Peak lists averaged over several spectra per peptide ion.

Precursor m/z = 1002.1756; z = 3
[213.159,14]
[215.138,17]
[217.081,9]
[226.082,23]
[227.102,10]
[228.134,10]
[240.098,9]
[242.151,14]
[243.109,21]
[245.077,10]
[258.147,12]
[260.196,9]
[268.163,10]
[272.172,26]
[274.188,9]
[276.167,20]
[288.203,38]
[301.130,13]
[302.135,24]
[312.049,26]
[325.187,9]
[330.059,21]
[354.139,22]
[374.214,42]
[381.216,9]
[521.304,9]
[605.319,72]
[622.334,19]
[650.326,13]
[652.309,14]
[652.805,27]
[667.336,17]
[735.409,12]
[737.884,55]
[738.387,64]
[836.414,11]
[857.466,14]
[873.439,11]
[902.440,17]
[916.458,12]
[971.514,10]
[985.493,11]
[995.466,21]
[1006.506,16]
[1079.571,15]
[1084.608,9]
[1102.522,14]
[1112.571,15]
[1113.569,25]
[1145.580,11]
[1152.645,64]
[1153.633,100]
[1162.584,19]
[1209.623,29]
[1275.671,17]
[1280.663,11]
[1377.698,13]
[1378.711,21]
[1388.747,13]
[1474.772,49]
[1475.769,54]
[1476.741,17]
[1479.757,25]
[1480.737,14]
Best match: PIGNLGN(+0.98)NVN(+0.98)GN(+0.98)HLIPPAPPLPSQTDGAAR, very weak or PIGN(+0.98)LGNNVN(+0.98)GN(+0.98)HLIPPAPPLPSQTDGAAR, very weak or PIGNLGN(+0.98)N(+0.98)VN(+0.98)GNHLIPPAPPLPSQTDGAAR, very weak or PIGN(+0.98)LGNN(+0.98)VN(+0.98)GNHLIPPAPPLPSQTDGAAR, very weak
Interpreted peaks under the best match: 374.214 y4, 902.440 y9, 1112.571 y11, 1209.623 y12, 605.319 y12^2+, 1280.663 y13, 1377.698 y14, 1474.772 y15, 737.884 y15^2+, 268.163 b3, 667.336 b7, 995.466 b10, 652.805 b13^2+, 650.326 b7-17, 738.387 y15^2+ iso1, 1378.711 y14 iso1, 1475.769 y15 iso1

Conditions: This sample is of Escherichia coli origin. Fragmentation was done with HCD.